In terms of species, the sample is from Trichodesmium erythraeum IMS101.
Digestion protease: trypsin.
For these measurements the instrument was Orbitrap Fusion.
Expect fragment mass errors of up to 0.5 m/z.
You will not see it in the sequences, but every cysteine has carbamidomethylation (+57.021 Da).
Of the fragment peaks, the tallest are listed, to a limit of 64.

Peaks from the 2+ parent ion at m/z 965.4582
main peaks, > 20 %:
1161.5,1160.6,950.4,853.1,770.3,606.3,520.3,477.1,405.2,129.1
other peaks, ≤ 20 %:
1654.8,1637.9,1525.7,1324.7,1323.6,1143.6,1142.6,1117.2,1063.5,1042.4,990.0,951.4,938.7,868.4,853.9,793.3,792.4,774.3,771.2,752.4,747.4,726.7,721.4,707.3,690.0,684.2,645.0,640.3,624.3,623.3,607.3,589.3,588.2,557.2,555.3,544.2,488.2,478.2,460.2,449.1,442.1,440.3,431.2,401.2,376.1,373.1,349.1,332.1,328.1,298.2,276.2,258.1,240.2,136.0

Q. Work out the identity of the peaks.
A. 1160.6 y11; 1161.5 y11 13C; 477.1 y4; 129.1 y1-H2O; 606.3 y5; 405.2 b3; 950.4 y9; 770.3 b6; 520.3 b4; 1142.6 y11-H2O; 1063.5 y10; 276.2 b2; 258.1 b2-H2O or y2-NH3; 721.4 y6; 951.4 y9 13C; 588.2 y5-H2O; 752.4 b6-H2O; 376.1 y3; 607.3 b5; 792.4 y7; 1324.7 b12; 136.0 imm. Y; 460.2 y4-NH3; 771.2 b6 13C; 1525.7 y14; 478.2 y4 13C; 774.3 y7-H2O; 1654.8 y15; 1323.6 y12

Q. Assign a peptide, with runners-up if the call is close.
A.
#1 FKEDSYPISAADETTQK [secure, 99%]

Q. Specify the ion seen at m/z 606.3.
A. m/z 606.3 is due to y5, that is, the last 5 residues (ETTQK), charge 1+.

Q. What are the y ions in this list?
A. y3, y4, y5, y6, y7, y9, y10, y11, y12, y14 and y15.

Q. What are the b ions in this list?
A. b2, b3, b4, b5, b6 and b12.